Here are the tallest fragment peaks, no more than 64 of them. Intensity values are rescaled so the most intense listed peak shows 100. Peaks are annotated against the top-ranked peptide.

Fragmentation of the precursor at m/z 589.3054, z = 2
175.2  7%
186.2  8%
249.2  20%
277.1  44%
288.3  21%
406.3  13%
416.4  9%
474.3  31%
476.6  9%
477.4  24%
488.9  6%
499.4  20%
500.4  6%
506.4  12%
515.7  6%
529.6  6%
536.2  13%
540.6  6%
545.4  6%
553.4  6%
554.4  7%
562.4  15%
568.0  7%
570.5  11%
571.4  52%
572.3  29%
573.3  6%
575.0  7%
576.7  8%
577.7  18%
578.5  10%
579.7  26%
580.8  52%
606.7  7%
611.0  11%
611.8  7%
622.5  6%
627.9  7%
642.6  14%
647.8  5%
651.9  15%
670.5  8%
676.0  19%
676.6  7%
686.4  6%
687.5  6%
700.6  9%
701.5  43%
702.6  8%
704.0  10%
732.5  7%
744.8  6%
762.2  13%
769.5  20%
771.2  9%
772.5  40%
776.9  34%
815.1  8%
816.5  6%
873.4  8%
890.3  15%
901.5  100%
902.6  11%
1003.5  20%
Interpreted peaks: 175.2 (y1+ +R), 288.3 (y2+ +L), 474.3 (y3+ +W), 701.5 (y5+ +IN), 772.5 (y6+ +A), 901.5 (y7+ +E), 277.1 (b2+ +FE), 406.3 (b3+ +E), 890.3 (b7+), 1003.5 (b8+ +L), 686.4 (b6-H2O+), 873.4 (b7-NH3+), 249.2 (a2+), 580.8 (precursor-H2O++), 702.6 (y5+ iso1), 902.6 (y7+ iso1)
Rank 1: FEEAINWLR
Confidence: 0.99
Alternative assignments: none in contention
Mods: none; Chemical formula: C55H80N14O15; Calculated monoisotopic mass: 1176.5928 Da; Intensity explained: 44%; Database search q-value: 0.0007; Residues the ladder does not order: F1-E2, I5-N6

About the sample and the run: Organisms in this study: Bathymodiolus thermophilus and Bathymodiolus azoricus. Sample details: material: gill tissue. Proteolysis: trypsin. Fragment m/z values are accurate only to about 0.5.